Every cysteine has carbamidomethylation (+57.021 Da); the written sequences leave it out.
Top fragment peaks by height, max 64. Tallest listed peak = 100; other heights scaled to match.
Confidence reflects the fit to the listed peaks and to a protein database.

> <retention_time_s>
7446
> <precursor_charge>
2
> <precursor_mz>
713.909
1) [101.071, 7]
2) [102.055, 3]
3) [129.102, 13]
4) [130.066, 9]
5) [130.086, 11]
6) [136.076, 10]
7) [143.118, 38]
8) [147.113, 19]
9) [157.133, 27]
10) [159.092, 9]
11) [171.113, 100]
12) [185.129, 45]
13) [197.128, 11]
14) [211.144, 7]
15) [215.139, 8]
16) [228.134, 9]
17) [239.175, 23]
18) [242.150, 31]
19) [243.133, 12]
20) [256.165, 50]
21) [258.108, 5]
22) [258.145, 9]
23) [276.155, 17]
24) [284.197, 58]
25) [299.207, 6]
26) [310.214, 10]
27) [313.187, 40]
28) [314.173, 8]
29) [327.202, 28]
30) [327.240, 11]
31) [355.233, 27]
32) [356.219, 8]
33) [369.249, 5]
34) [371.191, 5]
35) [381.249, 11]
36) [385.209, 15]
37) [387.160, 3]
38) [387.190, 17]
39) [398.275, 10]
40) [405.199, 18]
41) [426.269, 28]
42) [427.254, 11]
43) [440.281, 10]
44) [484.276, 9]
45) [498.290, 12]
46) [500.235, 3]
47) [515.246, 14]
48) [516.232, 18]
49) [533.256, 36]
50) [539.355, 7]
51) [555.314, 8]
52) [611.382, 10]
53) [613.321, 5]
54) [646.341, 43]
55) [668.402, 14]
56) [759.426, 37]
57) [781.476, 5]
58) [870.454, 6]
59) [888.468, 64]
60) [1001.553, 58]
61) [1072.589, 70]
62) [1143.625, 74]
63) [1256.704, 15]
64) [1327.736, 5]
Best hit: VAIAALEILQEEK - 0.99
Mods: none | Calculated monoisotopic mass: 1425.8079 Da | Share of listed intensity explained: 85% | Bond coverage: 12 of 12 | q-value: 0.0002 | Species: Caenorhabditis elegans
Fragment matches: 101.071 (Q immonium) | 102.055 (E immonium) | 129.102 (y1-H2O) | 130.086 (y1-NH3) | 143.118 (a2) | 147.113 (y1) | 157.133 (internal-AI-CO) | 171.113 (b2) | 185.129 (internal-AI) | 215.139 (internal-LE-CO) | 242.150 (internal-LQ) | 243.133 (internal-LE) | 256.165 (internal-AIA) | 258.108 (internal-QE) | 258.145 (y2-H2O) | 276.155 (y2) | 284.197 (b3) | 314.173 (internal-ALE) | 327.202 (internal-AIAA) | 327.240 (a4) | 355.233 (b4) | 356.219 (internal-LEI) | 369.249 (internal-IAAL) | 371.191 (internal-LQE) | 385.209 (internal-AALE) | 387.190 (y3-H2O) | 398.275 (a5) | 405.199 (y3) | 426.269 (b5) | 427.254 (internal-ALEI) | 484.276 (internal-EILQ) | 500.235 (internal-LQEE) | 515.246 (y4-H2O) | 516.232 (y4-NH3) | 533.256 (y4) | 539.355 (b6) | 646.341 (y5) | 668.402 (b7) | 759.426 (y6) | 781.476 (b8) | 870.454 (y7-H2O) | 888.468 (y7) | 1001.553 (y8) | 1072.589 (y9) | 1143.625 (y10) | 1256.704 (y11) | 1327.736 (y12)

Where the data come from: The sample material stems from Caenorhabditis elegans. Cleavage enzyme: trypsin. Spectra were acquired by HCD fragmentation; the instrument was Q Exactive HF.